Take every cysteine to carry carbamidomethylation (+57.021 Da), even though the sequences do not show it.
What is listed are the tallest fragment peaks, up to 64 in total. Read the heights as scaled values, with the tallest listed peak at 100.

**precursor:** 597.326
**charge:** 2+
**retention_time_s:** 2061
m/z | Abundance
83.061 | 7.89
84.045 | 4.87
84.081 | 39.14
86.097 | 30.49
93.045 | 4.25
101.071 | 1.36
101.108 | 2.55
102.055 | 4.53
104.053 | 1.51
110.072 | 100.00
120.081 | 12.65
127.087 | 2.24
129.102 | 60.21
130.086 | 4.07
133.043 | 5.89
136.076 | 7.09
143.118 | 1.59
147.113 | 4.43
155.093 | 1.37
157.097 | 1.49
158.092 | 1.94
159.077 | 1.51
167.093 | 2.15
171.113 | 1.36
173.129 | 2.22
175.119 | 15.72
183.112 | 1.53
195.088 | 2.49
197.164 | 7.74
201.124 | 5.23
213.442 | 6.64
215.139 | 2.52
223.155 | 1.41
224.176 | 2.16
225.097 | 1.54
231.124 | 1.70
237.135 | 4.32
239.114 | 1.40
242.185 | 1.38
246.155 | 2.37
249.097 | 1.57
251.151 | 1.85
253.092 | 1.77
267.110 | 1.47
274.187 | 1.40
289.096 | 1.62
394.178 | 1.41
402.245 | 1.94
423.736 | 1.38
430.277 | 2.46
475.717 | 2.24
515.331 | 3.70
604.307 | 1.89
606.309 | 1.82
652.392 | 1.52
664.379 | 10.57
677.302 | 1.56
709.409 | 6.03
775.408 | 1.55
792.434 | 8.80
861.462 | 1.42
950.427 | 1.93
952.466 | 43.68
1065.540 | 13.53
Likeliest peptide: KICQSFAIAR
How sure: confident
Runners-up: nothing close
PTMs: only the fixed ones; Elemental formula: C52H88N16O14S; Calculated monoisotopic mass: 1192.6387 Da; Backbone bonds with an ion: 7 of 9; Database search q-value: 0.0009; Neutral mass: 1192.637 Da
Interpreted peaks: 84.045 is imm(Q-17); 84.081 is imm(K-17); 86.097 is imm(L/I); 101.071 is imm(Q); 101.108 is a1; 120.081 is imm(F); 133.043 is imm(C(cam)); 158.092 is y1-17; 175.119 is y1; 224.176 is b2-18; 242.185 is b2; 246.155 is y2; 430.277 is y4; 664.379 is y6; 775.408 is y7-17; 792.434 is y7; 952.466 is y8; 1065.540 is y9

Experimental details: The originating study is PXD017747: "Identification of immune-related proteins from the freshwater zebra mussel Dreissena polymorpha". The analysed material came from Dreissena polymorpha. Protease: trypsin. The peptides were measured on Q Exactive HF.